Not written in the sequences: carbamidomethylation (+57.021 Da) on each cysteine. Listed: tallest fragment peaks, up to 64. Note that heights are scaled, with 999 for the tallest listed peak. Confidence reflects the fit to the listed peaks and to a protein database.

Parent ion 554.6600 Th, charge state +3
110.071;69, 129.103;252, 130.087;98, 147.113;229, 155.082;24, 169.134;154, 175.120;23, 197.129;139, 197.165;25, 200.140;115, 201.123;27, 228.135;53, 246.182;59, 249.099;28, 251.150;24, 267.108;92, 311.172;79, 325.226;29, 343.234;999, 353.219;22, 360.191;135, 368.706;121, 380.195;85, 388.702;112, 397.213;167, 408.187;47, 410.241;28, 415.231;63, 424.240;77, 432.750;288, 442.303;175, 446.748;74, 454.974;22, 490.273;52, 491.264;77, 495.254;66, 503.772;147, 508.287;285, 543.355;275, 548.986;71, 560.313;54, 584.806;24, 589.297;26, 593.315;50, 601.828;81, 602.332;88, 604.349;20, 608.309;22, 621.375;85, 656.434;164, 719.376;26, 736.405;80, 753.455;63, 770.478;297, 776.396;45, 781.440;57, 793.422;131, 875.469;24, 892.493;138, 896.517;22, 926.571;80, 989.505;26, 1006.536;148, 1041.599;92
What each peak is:
- 147.113: y1
- 246.182: y2
- 343.234: y3
- 442.303: y4
- 543.355: y5
- 656.434: y6
- 770.478: y7
- 926.571: y9
- 1041.599: y10
- 508.287: b4
- 621.375: b5
- 736.405: b6
- 368.706: b6^2+
- 793.422: b7
- 397.213: b7^2+
- 892.493: b8
- 446.748: b8^2+
- 1006.536: b9
- 503.772: b9^2+
- 560.313: b10^2+
- 129.103: y1-18
- 130.087: y1-17
- 325.226: y3-18
- 753.455: y7-17
- 353.219: b3-18
- 490.273: b4-18
- 491.264: b4-17
- 604.349: b5-17
- 719.376: b6-17
- 360.191: b6-17^2+
- 776.396: b7-17
- 388.702: b7-17^2+
- 875.469: b8-17
- 989.505: b9-17
- 495.254: b9-17^2+
- 601.828: b11-18^2+
- 602.332: b11-17^2+
- 548.986: p-17^3+
- 169.134: internal VP-28
- 197.129: internal VP
- 200.140: internal NL-28
- 201.123: internal TV
- 228.135: internal NL
- 249.099: internal EH-18
- 251.150: internal HI
- 267.108: internal EH
- 380.195: internal LEH
- 110.071: imm(H)
Possible identities:
* KLEHIDGVNLTVPVK (99%)
Formula: C75H128N20O22
Monoisotopic mass: 1660.9512 Da
Source protein: Mitochondrial mRNA pseudouridine synthase RPUSD3 (RPUSD3, Q6P087)
Protein positions: 191-205
Taxon: Homo sapiens
Observed mass: 1660.958 Da
Residues the ladder does not order: K1-H4

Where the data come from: The analysed material came from Homo sapiens. The fragmentation method was HCD.